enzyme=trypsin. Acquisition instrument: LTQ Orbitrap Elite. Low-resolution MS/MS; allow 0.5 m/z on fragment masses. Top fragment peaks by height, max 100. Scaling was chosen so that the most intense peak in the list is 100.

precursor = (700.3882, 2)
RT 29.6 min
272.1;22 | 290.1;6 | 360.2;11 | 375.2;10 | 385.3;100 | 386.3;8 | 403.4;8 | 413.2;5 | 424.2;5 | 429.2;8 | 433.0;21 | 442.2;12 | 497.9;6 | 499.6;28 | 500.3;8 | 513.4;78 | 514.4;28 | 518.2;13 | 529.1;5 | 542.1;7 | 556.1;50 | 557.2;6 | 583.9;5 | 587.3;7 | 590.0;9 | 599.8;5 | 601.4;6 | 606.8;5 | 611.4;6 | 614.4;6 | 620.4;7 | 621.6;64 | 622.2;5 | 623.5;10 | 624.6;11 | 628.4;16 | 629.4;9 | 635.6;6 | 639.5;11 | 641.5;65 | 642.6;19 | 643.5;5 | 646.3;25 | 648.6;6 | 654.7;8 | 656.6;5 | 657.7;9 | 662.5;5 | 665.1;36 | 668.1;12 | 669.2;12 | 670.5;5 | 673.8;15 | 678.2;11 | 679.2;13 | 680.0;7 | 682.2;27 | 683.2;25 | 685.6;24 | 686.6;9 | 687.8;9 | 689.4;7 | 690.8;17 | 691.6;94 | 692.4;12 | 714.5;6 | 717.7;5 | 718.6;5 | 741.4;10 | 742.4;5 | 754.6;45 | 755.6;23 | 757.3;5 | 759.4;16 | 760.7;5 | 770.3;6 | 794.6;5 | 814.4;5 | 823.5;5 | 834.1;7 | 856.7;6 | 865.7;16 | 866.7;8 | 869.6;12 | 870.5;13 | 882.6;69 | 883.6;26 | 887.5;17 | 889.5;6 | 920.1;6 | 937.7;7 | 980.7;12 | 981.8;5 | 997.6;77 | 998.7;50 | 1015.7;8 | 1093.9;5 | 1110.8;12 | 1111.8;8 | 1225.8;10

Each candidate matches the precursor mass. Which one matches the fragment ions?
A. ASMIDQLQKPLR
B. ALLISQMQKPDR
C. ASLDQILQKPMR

Select A (ASMIDQLQKPLR). Matched b and y fragment ions: 21 for A, 8 for B and 11 for C.

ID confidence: near certain
Peak assignments: 272.1 b3-H2O, 290.1 b3, 375.2 a4, 385.3 y3, 386.3 y3 iso1, 403.4 b4, 513.4 y4, 514.4 y4 iso1, 518.2 b5, 556.1 y9++, 621.6 y10++, 623.5 y5-H2O, 628.4 b6-H2O, 641.5 y5, 642.6 y5 iso1, 646.3 b6, 665.1 y11++, 691.6 precursor-H2O++, 741.4 b7-H2O, 754.6 y6, 755.6 y6 iso1, 759.4 b7, 869.6 b8-H2O, 870.5 b8-NH3, 882.6 y7, 883.6 y7 iso1, 887.5 b8, 997.6 y8, 998.7 y8 iso1, 1015.7 b9, 1110.8 y9, 1111.8 y9 iso1, 1225.8 b11